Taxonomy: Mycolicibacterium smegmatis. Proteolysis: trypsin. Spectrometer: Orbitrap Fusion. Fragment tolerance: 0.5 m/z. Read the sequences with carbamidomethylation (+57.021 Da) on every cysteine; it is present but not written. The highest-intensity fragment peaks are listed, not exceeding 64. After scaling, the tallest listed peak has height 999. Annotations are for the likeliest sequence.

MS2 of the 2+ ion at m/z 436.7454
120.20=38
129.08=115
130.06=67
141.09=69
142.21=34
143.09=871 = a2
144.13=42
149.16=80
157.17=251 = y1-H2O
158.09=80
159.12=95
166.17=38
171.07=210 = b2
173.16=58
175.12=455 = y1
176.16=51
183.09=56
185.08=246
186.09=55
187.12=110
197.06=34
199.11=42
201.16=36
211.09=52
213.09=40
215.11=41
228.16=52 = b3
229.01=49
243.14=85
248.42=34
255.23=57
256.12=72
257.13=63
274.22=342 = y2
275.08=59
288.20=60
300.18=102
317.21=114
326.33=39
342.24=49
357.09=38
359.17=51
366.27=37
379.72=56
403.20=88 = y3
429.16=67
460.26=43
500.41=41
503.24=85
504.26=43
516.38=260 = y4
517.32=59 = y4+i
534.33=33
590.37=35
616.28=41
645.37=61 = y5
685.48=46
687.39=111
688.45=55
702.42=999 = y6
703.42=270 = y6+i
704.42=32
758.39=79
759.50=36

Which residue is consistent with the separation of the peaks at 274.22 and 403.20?
Measured gap 128.98 versus residue mass 129.04: a match to glutamate (E).

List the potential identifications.
AVGELEVR [confident, 99%]

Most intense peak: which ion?
m/z 702.42 represents y6, namely the last 6 residues (GELEVR), charge 1+.

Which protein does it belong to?
Long-chain-fatty-acid--CoA ligase FadD13 (fadD14, I7FJU1), residues 383 to 390 (shared; other genes: 1).

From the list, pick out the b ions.
b2 and b3.